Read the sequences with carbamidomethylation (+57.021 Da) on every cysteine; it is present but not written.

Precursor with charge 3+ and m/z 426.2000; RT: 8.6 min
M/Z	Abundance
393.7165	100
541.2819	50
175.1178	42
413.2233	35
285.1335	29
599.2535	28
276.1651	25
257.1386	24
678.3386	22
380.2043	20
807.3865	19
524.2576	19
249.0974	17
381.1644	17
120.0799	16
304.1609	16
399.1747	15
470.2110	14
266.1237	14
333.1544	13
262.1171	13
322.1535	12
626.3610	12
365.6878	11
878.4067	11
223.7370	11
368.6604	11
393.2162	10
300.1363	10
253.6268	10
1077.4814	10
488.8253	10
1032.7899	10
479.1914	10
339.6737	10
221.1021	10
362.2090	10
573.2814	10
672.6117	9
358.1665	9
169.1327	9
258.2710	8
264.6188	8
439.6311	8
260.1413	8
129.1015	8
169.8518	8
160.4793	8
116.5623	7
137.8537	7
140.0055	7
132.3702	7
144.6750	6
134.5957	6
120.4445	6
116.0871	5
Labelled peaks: 175.1178 -> y(1) +R; 276.1651 -> y(2) +T; 413.2233 -> y(3) +H; 541.2819 -> y(4) +Q; 678.3386 -> y(5) +H; 339.6737 -> y(5)²⁺; 807.3865 -> y(6) +E; 285.1335 -> b(2) +HF; 399.1747 -> b(3) +N; 470.2110 -> b(4) +A; 599.2535 -> b(5) +E; 368.6604 -> b(6)²⁺ +H; 524.2576 -> y(4)-NH3; 381.1644 -> b(3)-H2O; 257.1386 -> a(2); 262.1171 -> FN internal; 266.1237 -> HQ internal; 333.1544 -> FNA internal; 120.0799 -> imm. F
Match: HFNAEHQHTR (prob. 0.99)
Modified residues: none
Share of listed intensity explained: 48%
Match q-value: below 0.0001
Observed mass: 1275.578 Da

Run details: Digest: trypsin. MS instrument: Orbitrap Fusion Lumos | fragmentation: HCD.